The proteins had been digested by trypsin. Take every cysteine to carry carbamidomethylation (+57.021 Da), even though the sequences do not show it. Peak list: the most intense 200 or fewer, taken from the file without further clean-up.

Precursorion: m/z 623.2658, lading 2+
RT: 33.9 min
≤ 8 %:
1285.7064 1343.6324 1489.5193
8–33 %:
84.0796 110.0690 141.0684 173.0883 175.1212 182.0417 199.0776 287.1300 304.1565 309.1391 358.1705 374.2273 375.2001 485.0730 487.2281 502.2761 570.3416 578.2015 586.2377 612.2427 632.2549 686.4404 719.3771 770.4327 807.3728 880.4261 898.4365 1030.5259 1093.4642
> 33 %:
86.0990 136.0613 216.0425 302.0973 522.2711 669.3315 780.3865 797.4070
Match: ADDM[Oxidation]QFFAER
Est. probability: 99%
Monoisotopic mass: 1244.5132 Da; Bond coverage: 7 of 9; Precursor neutral mass: 1244.517 Da; Residues the ladder does not order: A1-D3
Assigned peaks:
ion	m/z
y1	175.1212
y2-NH3	287.1300
b3	302.0973
y2	304.1565
y3-NH3	358.1705
y3	375.2001
y4	522.2711
y5	669.3315
y6-NH3	780.3865
y6	797.4070
y7-CH4SO	880.4261